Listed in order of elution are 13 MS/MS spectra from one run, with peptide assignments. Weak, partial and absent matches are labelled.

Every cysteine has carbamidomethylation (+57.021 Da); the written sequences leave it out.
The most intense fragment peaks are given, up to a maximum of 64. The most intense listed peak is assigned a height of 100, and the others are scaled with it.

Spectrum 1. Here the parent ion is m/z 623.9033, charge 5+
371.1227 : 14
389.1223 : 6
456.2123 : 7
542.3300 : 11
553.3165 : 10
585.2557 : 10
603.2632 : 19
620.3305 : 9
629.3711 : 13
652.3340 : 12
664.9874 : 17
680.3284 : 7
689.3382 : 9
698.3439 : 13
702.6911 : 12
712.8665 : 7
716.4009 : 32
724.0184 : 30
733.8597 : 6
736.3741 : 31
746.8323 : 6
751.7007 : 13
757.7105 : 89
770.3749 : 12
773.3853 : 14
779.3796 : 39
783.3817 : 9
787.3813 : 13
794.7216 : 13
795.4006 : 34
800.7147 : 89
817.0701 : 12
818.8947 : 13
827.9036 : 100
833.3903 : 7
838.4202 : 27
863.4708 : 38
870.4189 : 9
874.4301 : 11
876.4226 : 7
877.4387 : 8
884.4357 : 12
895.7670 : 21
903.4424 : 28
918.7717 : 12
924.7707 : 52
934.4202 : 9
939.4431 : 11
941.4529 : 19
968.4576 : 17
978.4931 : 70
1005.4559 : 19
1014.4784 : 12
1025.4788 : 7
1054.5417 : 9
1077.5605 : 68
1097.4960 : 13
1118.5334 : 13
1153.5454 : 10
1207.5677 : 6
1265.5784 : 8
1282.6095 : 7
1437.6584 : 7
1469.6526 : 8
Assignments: y5 (553.32), y8 (934.42), y9 (1005.46), y10 (1118.53), y12^2+ (652.33), y14^2+ (783.38), y19^3+ (724.02), y20^3+ (757.71), y21^3+ (800.71), y22^3+ (838.42), y24^3+ (895.77), y25^3+ (924.77), b6 (603.26), b6-H2O (585.26), b7-H2O (698.34), b22-H2O^2+ (1207.57)
Proposed peptides:
1. LTESGDIETIGRYDFDGKLAM(+31.99)SMTAHPK (confidence 30%)
2. LTESGDIETIGRYDFDGKLAMSM(+31.99)TAHPK (confidence 10%)

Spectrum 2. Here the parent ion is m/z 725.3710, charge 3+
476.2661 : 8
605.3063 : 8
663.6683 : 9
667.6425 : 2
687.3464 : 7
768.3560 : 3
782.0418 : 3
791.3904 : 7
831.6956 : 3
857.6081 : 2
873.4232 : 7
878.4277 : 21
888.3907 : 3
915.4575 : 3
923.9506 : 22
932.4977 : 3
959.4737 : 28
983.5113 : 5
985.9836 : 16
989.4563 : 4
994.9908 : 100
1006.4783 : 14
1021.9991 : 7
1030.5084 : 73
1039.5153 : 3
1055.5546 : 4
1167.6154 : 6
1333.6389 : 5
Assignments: y4 (476.27), y5 (605.31), y6 (791.39), y7 (878.43), y8 (1006.48), y13^2+ (873.42), y14^2+ (923.95), y15^2+ (959.47), y16^2+ (994.99), y17^2+ (1030.51), b9 (1039.52), b10 (1167.62), y8-NH3 (989.46), y16-H2O^2+ (985.98), y17-NH3^2+ (1022.00)
Proposed peptides:
1. LAAATYREYKQSWEGLMR at M+1 (confidence 99%)

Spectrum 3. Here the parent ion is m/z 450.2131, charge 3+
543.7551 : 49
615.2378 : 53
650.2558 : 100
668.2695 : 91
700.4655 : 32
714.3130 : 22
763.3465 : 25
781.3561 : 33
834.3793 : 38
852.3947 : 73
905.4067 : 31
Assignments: y6 (668.27), y7 (781.36), y8 (852.39), y10^2+ (543.76), y6-H2O (650.26), y7-H2O (763.35), y8-H2O (834.38), y9-H2O (905.41)
Proposed peptides:
1. YVYAAIGDPMPK, carrying an aluminium ion in place of three protons (+23.958 Da) at an undetermined site (confidence 40%)

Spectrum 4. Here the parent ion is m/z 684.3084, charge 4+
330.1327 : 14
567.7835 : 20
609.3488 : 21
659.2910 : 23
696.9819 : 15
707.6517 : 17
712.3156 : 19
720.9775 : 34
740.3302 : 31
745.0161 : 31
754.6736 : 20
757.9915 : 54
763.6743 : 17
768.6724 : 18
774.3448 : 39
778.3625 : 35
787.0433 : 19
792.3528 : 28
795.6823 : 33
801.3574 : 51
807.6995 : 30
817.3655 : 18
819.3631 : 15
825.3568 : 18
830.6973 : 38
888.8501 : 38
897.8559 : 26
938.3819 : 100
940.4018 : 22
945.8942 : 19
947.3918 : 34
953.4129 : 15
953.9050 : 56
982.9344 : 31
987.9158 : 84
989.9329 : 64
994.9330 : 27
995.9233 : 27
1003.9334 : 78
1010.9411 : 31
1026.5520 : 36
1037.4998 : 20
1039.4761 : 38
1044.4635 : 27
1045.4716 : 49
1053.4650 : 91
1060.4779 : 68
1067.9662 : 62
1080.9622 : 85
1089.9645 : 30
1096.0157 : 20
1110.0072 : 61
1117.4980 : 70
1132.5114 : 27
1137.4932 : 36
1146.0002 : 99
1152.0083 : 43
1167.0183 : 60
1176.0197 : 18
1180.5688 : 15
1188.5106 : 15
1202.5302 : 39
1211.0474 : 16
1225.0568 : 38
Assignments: -
Proposed peptides: no peptide assigned

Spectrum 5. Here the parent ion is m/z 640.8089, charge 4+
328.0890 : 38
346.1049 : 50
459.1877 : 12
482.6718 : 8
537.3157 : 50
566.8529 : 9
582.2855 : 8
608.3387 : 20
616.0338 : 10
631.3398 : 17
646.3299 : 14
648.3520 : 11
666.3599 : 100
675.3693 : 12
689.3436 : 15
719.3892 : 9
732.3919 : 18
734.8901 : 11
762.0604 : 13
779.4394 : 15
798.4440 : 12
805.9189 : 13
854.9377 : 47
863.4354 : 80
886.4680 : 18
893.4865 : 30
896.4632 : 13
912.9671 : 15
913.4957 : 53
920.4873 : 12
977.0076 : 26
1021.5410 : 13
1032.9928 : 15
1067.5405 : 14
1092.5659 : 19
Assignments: y4 (537.32), y5 (666.36), y6 (779.44), y7 (893.49), y8 (1021.54), y11^2+ (675.37), y12^2+ (732.39), y13^2+ (805.92), y14^2+ (863.44), y15^2+ (912.97), y5-H2O (648.35), y17-H2O^2+ (1032.99), b3-H2O (346.10), b4-H2O (459.19)
Proposed peptides:
1. ESM(+15.99)LEEVDFNKEAQNIESFKR at M+1 (confidence 99%)

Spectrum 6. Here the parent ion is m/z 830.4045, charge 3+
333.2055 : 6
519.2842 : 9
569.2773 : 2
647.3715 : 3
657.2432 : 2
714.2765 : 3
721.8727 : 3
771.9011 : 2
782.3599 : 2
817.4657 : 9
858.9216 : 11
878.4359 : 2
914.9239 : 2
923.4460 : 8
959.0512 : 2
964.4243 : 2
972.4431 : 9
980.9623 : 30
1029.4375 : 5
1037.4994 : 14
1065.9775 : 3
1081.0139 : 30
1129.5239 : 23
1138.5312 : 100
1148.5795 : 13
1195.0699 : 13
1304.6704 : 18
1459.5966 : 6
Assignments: y4 (647.37), y6 (817.47), y9 (1148.58), y11 (1304.67), y13^2+ (771.90), y15^2+ (858.92), y16^2+ (923.45), y17^2+ (980.96), y18^2+ (1037.50), y19^2+ (1081.01), y20^2+ (1138.53), y21^2+ (1195.07), y16-NH3^2+ (914.92), y17-NH3^2+ (972.44), y20-H2O^2+ (1129.52)
Proposed peptides:
1. VLDSLDESSTHGVSEDGLKWWK at M+1 (confidence 90%)

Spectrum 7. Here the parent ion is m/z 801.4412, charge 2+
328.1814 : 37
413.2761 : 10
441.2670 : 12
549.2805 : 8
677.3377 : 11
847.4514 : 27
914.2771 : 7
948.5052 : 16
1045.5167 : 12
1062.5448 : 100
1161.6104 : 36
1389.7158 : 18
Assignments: y4 (549.28), y5 (677.34), y7 (847.45), y8 (948.51), y9 (1062.54), y10 (1161.61), y12 (1389.72), b3 (328.18), b4 (441.27), y9-NH3 (1045.52), a4 (413.28)
Proposed peptides:
1. VLDLVNTGIQCSLR(+14.02) (confidence 85%)

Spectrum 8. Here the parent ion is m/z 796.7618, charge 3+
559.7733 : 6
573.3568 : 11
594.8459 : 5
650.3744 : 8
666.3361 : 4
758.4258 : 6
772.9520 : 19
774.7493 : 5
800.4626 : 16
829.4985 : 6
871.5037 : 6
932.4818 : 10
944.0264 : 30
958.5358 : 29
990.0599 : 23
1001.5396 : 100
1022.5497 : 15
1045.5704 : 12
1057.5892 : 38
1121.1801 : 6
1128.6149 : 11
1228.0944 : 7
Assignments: y7 (800.46), y8 (871.50), y9 (958.54), y10 (1057.59), y11 (1128.61)
Proposed peptides:
1. MGGVGGGM(+15.99)LRDVLAVSANLPTLSR at M+1 (confidence 40%)
2. M(+15.99)GGVGGGMLRDVLAVSANLPTLSR at M+1 (confidence 20%)

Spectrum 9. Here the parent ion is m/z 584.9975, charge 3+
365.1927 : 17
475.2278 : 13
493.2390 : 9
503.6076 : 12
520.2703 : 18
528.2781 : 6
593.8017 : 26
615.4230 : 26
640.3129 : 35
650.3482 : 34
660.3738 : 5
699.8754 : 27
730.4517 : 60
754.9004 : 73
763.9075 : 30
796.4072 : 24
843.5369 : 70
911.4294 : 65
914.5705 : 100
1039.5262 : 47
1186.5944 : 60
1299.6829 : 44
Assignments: y3 (493.24), y4 (640.31), y6 (796.41), y7 (911.43), y8 (1039.53), y8^2+ (520.27), y9 (1186.59), y9^2+ (593.80), y10 (1299.68), y10^2+ (650.35), y11^2+ (699.88), y12^2+ (763.91), y12-H2O^2+ (754.90)
Proposed peptides:
1. LIQVLFKDGVFQW(+31.99)K (confidence 90%)

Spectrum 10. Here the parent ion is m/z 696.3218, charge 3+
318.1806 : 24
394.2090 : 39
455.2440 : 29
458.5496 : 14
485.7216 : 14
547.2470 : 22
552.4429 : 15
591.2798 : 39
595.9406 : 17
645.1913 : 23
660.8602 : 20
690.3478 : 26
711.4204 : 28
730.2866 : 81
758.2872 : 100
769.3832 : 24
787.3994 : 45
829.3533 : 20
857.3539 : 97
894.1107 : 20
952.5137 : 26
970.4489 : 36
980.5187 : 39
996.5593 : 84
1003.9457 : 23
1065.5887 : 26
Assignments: y3 (318.18), y6 (591.28), y7 (690.35), y8 (787.40), y8^2+ (394.21), b6 (758.29), b7 (857.35), b8 (970.45), y8-H2O (769.38), a6 (730.29)
Proposed peptides:
1. MNM(+15.99)LDLVLEGGSPVGTDNGK plus an aluminium ion in place of three protons (+23.958 Da), site not determined (confidence 20%)
2. M(+15.99)NMLDLVLEGGSPVGTDNGK with an aluminium ion in place of three protons (+23.958 Da) (unlocalised) (confidence 15%)

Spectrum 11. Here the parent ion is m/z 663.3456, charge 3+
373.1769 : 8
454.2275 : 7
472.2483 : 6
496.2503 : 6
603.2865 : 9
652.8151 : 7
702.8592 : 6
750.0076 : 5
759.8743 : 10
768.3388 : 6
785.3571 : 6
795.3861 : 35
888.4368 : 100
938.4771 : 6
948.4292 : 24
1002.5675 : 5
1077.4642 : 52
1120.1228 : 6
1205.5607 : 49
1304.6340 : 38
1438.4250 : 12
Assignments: y4 (496.25), y6 (785.36), y7 (948.43), y8 (1077.46), y9 (1205.56), y9^2+ (603.29), y10 (1304.63), y10^2+ (652.82), y12^2+ (759.87), y13^2+ (795.39), y15^2+ (888.44), y6-NH3 (768.34), b12-NH3^2+ (702.86)
Proposed peptides:
1. LVSVADVVKEYW(+31.99)ATYGR (confidence 85%)

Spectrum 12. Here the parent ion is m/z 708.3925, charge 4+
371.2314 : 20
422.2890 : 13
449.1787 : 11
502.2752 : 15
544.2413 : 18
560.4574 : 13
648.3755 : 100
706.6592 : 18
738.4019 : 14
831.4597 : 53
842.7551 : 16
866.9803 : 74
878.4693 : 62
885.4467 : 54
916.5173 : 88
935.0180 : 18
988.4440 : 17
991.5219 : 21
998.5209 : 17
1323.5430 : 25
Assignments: y5 (648.38), y14^2+ (831.46), y15^2+ (866.98), y16^2+ (916.52), b5 (544.24), b8 (885.45), b9 (998.52)
Proposed peptides:
1. M(+15.99)LGPEIDLIVADITKENTLVPEKFK at M+1 (confidence 90%)

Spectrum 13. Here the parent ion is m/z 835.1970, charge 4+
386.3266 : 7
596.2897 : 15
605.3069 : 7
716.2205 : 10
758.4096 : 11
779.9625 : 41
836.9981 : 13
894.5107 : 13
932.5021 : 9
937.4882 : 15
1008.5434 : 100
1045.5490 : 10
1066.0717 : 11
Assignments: y14^2+ (779.96), y18^2+ (1008.54), b8 (937.49), b11^2+ (605.31), b11-H2O^2+ (596.29)
Proposed peptides:
1. IITHPNFNGNTLDNDIM(+15.99)LIK(+6.02)LSSPATLNSR(+6.02) (confidence 45%)

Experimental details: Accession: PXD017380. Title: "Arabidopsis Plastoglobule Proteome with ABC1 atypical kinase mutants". The biological source of the sample is Arabidopsis thaliana. Sample details: strain: Col-0; time: 2.5 weeks growth; medium: soil, 16 hour photoperiod. For digestion, trypsin was used. Which instrument? Q Exactive.